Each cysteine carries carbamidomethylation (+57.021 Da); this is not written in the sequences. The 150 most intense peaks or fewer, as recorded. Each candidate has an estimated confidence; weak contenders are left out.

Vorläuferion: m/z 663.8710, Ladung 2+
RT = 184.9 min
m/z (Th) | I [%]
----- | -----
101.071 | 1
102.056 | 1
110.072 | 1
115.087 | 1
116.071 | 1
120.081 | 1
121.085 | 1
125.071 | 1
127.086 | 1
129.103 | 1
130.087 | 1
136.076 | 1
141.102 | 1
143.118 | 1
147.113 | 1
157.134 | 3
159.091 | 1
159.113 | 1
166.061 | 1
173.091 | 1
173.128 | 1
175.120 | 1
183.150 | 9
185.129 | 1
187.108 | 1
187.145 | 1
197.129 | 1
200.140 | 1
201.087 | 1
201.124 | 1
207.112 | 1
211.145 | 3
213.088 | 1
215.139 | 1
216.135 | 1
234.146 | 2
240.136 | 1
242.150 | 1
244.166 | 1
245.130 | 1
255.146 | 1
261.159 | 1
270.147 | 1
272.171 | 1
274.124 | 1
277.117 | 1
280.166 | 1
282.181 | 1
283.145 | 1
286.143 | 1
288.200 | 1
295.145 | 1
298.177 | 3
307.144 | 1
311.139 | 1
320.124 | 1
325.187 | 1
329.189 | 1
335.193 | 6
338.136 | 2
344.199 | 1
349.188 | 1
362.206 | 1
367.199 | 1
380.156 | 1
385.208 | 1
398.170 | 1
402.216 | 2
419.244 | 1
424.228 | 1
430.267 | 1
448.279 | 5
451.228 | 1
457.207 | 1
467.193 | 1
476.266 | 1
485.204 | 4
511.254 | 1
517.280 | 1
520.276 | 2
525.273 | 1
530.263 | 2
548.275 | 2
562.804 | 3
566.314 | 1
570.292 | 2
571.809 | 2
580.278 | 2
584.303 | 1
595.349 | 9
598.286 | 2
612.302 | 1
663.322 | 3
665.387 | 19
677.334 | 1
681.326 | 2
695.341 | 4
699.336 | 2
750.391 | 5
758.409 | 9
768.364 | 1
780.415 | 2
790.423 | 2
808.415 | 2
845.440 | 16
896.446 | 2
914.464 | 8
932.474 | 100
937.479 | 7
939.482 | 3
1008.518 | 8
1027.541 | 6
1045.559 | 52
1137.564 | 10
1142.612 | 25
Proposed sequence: AIPLSSYFLTSK
ID confidence: 99%
Other contenders: none close
Chemical formula: C63H99N13O18
Matched intensity: 74%
Protein: Ubiquitin-like modifier-activating enzyme 5 (BN1205_023830, A0A0F7V3Y5)
Precursor neutral mass: 1325.727 Da
Fragment matches: 147.113 [y1], 234.146 [y2], 335.193 [y3], 448.279 [y4], 595.349 [y5], 758.409 [y6], 845.440 [y7], 932.474 [y8], 1045.559 [y9], 1142.612 [y10], 571.809 [y10++], 185.129 [b2], 282.181 [b3], 129.103 [y1-H2O], 130.087 [y1-NH3], 216.135 [y2-H2O], 430.267 [y4-H2O], 914.464 [y8-H2O], 1027.541 [y9-H2O], 562.804 [y10-H2O++], 157.134 [a2], 173.128 [internal LS-CO], 183.150 [internal IP-CO], 187.145 [internal LT-CO], 197.129 [internal LT-H2O], 201.124 [internal LS], 211.145 [internal IP], 215.139 [internal LT], 261.159 [internal FL], 280.166 [internal PLS-H2O], 283.145 [internal YF-CO], 298.177 [internal PLS], 311.139 [internal YF], 320.124 [internal SSY-H2O], 338.136 [internal SSY], 344.199 [internal FLT-H2O], 362.206 [internal FLT], 385.208 [internal PLSS], 398.170 [internal SYF], 485.204 [internal SSYF], 511.254 [internal SYFL], 525.273 [internal YFLT], 548.275 [internal PLSSY], 695.341 [internal PLSSYF], 120.081 [F immonium], 136.076 [Y immonium], 121.085 [F immonium isotope]

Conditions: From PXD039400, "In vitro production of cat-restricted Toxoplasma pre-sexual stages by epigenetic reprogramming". The study's record names Homo sapiens and Toxoplasma gondii RH. Experimental condition: strain: RH AP2XII-1 mAID / AP2XI-2 mAID; material: infected human foreskin fibroblast cells; genotype: AP2XII-1 and AP2XI-2 conditional double knockdown (auxin-inducible degron); treatment: indole-3-acetic acid (AP2 depletion); time: 48 h; medium: DMEM with 10% fetal bovine serum. Protease used: trypsin. What were the spectra measured on? Q Exactive HF.